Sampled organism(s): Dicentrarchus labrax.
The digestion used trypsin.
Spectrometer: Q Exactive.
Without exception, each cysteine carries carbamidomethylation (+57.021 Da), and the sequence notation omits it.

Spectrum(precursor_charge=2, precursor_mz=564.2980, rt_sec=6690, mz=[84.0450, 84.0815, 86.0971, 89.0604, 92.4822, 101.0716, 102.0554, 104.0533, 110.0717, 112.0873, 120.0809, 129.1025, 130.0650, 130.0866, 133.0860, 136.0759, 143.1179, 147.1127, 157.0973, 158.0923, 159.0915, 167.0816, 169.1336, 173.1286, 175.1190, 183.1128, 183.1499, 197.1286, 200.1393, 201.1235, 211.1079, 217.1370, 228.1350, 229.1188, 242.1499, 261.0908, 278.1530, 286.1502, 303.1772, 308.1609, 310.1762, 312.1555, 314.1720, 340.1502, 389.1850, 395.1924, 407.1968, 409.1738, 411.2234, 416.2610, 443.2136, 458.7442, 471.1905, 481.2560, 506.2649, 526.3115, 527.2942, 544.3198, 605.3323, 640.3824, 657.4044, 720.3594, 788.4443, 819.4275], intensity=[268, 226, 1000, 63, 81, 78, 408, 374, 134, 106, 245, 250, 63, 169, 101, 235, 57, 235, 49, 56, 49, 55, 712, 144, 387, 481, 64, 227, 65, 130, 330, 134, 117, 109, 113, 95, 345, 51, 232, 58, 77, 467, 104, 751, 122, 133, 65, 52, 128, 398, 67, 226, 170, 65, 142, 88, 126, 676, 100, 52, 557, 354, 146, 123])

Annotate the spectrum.
y1 (175.1190) | y2 (303.1772) | y3 (416.2610) | y4 (544.3198) | y5 (657.4044) | y6 (788.4443) | b2 (211.1079) | b3 (340.1502) | b4 (471.1905) | y1-NH3 (158.0923) | y2-NH3 (286.1502) | y4-H2O (526.3115) | y4-NH3 (527.2942) | y5-NH3 (640.3824) | a1 (84.0450) | a2 (183.1128) | a3 (312.1555) | VE-CO internal (201.1235) | VE internal (229.1188) | LQ internal (242.1499) | EM internal (261.0908) | imm. L/I (86.0971) | imm. Q (101.0716) | imm. E (102.0554) | imm. M (104.0533) | imm. R-NH3 (112.0873)

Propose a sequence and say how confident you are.
#1 (-17.03)-QVEMLQLQR (prob. 99%)

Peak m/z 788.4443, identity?
What appears at m/z 788.4443 is y6, namely the last 6 residues (MLQLQR), charge 1+.

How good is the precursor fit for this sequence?
Referenced to the computed m/z of 564.2975, the error is +0.9 ppm.

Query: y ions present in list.
y1, y2, y3, y4, y5 and y6.